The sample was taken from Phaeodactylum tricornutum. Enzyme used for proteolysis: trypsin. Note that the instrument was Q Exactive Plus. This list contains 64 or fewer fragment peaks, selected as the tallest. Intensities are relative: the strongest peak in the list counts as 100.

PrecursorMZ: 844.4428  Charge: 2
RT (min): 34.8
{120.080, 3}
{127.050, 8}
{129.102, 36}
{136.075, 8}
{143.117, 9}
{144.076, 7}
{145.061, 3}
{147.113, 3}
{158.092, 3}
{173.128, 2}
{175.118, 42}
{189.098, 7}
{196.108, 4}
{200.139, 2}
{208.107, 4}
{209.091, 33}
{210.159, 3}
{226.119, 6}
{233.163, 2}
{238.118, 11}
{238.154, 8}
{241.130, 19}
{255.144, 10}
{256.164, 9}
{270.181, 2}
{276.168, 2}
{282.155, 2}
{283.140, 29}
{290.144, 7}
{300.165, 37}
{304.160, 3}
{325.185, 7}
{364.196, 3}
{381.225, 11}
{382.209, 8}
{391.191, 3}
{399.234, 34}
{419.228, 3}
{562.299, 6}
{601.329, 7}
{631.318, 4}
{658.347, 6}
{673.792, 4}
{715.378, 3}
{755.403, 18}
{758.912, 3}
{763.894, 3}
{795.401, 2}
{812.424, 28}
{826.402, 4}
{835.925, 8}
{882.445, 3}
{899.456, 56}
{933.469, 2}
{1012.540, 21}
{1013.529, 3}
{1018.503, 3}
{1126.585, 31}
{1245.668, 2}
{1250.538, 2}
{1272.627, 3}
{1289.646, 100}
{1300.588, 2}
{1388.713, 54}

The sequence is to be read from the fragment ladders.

From precursor m/z 844.4428 and charge 2+, the neutral mass comes to 1686.871 Da.

Start at 19.018 (water plus a proton) and follow the y series from the C-terminus:
y1 175.118: +156.100 = R
y2 290.144: +115.026 = D
y3 391.191: +101.047 = T
y5 601.329: +210.138 = possibly L/I + P
y6 658.347: +57.018 = G
y7 755.403: +97.056 = P
y8 812.424: +57.021 = G
y9 899.456: +87.032 = S
y10 1012.540: +113.084 = L/I
y11 1126.585: +114.045 = N
y12 1289.646: +163.061 = Y
y13 1388.713: +99.067 = V
What is left from the last y ion to MH+: 299.17 = possibly L/I + W

We read the b series from the N-terminus, starting from a proton (1.007):
b2 300.165: +299.158 = possibly L/I + W
b3 399.234: +99.069 = V
b4 562.299: +163.065 = Y
b? 933.469: +371.170 = an unresolved gap

That gives {299.158}VYNLSGPG{210.138}TDR; these steps do not settle the rest. Leu and Ile weigh the same, so both are written L.

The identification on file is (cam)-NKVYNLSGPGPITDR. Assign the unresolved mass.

299.158 Da is (cam)-NK, whose residues add up to 299.159.
210.138 Da is PI, whose residues add up to 210.137.
Its calculated mass is 1686.869 Da, and the precursor gives 1686.871.

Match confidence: 85%
Ions assigned: 175.12: y1 | 290.14: y2 | 391.19: y3 | 601.33: y5 | 658.35: y6 | 755.40: y7 | 812.42: y8 | 899.46: y9 | 1012.54: y10 | 1126.59: y11 | 1289.65: y12 | 1388.71: y13 | 758.91: y14++ | 300.17: b2 | 399.23: b3 | 562.30: b4 | 933.47: b8 | 158.09: y1-NH3 | 795.40: y8-NH3 | 1272.63: y12-NH3 | 282.16: b2-H2O | 283.14: b2-NH3 | 381.23: b3-H2O | 382.21: b3-NH3 | 144.08: a1 | 835.93: p-NH3++ | 127.05: int. SG-H2O | 145.06: int. SG | 136.08: imm. Y